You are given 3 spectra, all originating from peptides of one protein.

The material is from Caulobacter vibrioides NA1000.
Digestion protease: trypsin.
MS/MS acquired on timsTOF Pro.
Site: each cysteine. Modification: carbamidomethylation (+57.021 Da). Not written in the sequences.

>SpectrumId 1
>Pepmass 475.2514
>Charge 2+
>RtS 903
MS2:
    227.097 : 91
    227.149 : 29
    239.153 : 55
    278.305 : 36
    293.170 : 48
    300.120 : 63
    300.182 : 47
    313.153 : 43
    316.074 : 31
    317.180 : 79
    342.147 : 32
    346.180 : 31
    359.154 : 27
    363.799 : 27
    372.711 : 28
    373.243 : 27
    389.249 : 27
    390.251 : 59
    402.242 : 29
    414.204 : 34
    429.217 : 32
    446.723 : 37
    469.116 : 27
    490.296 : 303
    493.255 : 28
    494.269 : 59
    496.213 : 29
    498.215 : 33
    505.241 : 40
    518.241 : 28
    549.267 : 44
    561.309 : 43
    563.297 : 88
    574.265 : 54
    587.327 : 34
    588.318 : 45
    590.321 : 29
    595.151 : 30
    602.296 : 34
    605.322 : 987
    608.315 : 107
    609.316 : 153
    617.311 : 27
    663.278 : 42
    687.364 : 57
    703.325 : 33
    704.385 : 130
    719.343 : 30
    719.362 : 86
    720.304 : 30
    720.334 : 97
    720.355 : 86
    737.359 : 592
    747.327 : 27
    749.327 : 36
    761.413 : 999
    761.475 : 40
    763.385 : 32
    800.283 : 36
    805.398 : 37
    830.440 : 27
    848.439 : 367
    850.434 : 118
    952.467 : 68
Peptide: TSGVDTTLR [secure, 99%]
Interpreted peaks:
- 389.25: y3
- 490.30: y4
- 605.32: y5
- 704.39: y6
- 761.41: y7
- 848.44: y8
- 687.36: y6-NH3
- 830.44: y8-H2O
- 359.15: internal SGVD

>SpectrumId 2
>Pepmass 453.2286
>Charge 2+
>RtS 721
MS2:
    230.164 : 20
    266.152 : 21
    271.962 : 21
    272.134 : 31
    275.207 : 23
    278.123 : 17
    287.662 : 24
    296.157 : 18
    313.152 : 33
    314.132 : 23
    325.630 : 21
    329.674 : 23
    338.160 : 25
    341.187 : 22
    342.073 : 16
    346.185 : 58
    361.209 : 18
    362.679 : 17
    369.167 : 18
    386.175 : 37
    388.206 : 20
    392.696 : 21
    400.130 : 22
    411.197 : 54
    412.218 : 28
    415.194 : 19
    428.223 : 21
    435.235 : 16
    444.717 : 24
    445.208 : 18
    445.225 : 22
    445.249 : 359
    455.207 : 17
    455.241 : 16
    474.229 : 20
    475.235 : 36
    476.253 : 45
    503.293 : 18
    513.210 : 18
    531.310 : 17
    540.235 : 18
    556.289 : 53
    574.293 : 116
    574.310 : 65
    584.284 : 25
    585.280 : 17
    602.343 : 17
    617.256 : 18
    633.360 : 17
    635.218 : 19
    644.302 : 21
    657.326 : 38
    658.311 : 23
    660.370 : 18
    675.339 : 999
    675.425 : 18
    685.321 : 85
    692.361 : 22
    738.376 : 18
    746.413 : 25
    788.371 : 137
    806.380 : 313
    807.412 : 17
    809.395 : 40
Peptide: VMTEVGNR [secure, 99%]
Interpreted peaks:
- 346.19: y3
- 445.25: y4
- 574.29: y5
- 675.34: y6
- 806.38: y7
- 272.13: y2-NH3
- 428.22: y4-NH3
- 657.33: y6-H2O
- 658.31: y6-NH3
- 788.37: y7-H2O
- 444.72: precursor-NH3^2+

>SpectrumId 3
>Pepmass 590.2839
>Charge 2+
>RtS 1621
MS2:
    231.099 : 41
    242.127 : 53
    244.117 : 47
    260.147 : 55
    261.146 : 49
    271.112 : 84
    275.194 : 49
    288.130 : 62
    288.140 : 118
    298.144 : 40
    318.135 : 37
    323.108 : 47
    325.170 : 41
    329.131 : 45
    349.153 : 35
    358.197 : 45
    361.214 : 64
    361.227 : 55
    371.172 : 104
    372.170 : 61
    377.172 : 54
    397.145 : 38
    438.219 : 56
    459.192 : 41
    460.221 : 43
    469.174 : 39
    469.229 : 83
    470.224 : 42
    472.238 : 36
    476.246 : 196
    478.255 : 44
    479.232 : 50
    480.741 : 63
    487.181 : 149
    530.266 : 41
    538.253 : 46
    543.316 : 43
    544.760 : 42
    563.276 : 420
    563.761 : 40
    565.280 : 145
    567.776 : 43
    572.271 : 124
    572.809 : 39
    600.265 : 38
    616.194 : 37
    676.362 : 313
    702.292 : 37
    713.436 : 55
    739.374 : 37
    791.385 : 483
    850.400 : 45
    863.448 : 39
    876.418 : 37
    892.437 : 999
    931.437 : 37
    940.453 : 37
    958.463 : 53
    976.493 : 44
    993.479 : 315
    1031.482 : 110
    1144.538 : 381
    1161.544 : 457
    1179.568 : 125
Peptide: WTTDLSDSVR [secure, 99%]
Interpreted peaks:
- 361.21: y3
- 476.25: y4
- 563.28: y5
- 676.36: y6
- 791.39: y7
- 892.44: y8
- 993.48: y9
- 288.13: b2
- 371.17: b3-H2O

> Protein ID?
TonB-dependent outer membrane receptor (CCNA_01695, A0A0H3C771).

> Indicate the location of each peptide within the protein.
WTTDLSDSVR (341-350), VMTEVGNR (419-426), TSGVDTTLR (808-816).

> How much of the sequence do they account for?
Covered residues: 27/970 (3%).